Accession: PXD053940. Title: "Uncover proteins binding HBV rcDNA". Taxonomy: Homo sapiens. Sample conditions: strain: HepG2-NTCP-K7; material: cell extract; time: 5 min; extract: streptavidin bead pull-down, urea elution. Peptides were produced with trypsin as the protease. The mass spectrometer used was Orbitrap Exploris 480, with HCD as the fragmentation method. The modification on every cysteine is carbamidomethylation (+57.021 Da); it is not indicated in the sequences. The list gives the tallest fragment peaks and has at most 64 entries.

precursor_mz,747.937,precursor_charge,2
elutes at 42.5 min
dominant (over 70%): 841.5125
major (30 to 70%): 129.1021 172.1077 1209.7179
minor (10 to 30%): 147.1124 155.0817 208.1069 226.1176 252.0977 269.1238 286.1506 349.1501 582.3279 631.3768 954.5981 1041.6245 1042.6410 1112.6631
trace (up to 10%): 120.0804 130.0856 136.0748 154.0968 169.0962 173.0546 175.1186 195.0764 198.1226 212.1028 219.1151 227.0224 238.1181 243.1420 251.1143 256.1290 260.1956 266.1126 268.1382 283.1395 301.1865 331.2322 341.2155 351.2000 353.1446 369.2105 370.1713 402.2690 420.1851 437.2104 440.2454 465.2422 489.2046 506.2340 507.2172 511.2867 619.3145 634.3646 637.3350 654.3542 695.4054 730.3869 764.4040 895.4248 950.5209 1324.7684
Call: (carb)-KNPASLPLTQAALK
P(correct): 0.70
Other candidates: K(carb)NPASLPLTQAALK (0.20)
Source protein: Treacle protein (TCOF1, Q13428)
Precursor neutral mass: 1493.859 Da
Identified fragments (first sequence): 129.1021 -> y1-H2O | 130.0856 -> y1-NH3 | 147.1124 -> y1 | 169.0962 -> PA internal | 172.1077 -> b1 | 212.1028 -> NP internal | 238.1181 -> PAS-H2O internal | 256.1290 -> PAS internal | 260.1956 -> y2 | 268.1382 -> b2-H2O | 269.1238 -> b2-NH3 | 283.1395 -> NPA internal | 286.1506 -> b2 | 331.2322 -> y3 | 369.2105 -> PASL internal | 370.1713 -> NPAS internal | 402.2690 -> y4 | 437.2104 -> b4-NH3 | 440.2454 -> PLTQ internal | 511.2867 -> PLTQA internal | 631.3768 -> y6 | 637.3350 -> b6-NH3 | 654.3542 -> b6 | 841.5125 -> y8 | 954.5981 -> y9 | 1041.6245 -> y10 | 1112.6631 -> y11 | 1209.7179 -> y12